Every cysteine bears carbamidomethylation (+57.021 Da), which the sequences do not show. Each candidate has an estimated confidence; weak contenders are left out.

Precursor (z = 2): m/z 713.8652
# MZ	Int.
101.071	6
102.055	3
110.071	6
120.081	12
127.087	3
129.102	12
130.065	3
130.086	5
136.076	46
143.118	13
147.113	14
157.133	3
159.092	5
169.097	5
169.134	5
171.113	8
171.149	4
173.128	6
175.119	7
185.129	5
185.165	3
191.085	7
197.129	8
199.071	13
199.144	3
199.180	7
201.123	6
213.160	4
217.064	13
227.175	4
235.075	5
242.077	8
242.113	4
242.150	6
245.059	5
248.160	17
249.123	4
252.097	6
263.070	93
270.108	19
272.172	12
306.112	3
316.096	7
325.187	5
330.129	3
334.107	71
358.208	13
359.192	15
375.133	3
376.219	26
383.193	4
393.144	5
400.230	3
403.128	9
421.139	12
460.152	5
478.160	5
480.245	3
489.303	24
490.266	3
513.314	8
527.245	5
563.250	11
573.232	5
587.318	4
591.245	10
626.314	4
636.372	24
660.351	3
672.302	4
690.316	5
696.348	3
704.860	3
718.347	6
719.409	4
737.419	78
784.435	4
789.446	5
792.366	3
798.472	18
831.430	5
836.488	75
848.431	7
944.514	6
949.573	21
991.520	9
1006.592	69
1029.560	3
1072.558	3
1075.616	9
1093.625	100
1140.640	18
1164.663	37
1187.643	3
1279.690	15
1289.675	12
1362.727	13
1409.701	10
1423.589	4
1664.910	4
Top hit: M[Oxidation]DASGLVTFLQTK
Est. probability: 99%
Formula: C62H103N15O21S | Calculated mass: 1425.7174 Da | Error: -1.1 ppm | Bond coverage: 12 of 12 | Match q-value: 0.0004 | Observed mass: 1425.716 Da
Peak annotations:
101.07: imm(Q)
120.08: imm(F)
129.10: y1-18
130.09: y1-17
143.12: int. GL-28
147.11: y1
171.11: int. GL
173.13: int. VT-28
185.17: int. LV-28
199.07: b2-64
201.12: int. VT
213.16: int. LV
235.08: a2
242.15: int. LQ
245.06: b2-18
248.16: y2
249.12: int. TF
263.07: b2
270.11: b3-64
306.11: a3
316.10: b3-18
334.11: b3
358.21: y3-18
359.19: y3-17
376.22: y3
393.14: a4
403.13: b4-18
421.14: b4
460.15: b5-18
478.16: b5
489.30: y4
490.27: int. TFLQ
527.25: b6-64
563.25: a6
573.23: b6-18
591.25: b6
626.31: b7-64
636.37: y5
672.30: b7-18
690.32: b7
704.86: precursor-18^2
719.41: y6-18
737.42: y6
836.49: y7
949.57: y8
1006.59: y9
1075.62: y10-18
1093.63: y10
1164.66: y11
1279.69: y12

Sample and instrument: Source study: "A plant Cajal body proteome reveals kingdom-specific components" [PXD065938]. The sample was prepared from Nicotiana benthamiana. Conditions of this sample: material: leaf nuclear fractions and isolated Cajal bodies; extract: fluorescence-activated sorted nuclei and particles, crosslink reversed; method: label-free, Orbitrap Exploris 480, top20 HCD; pooled peak list. The enzyme used for digestion was trypsin. Fragments with a clear isotope pattern were recalculated as singly charged ions.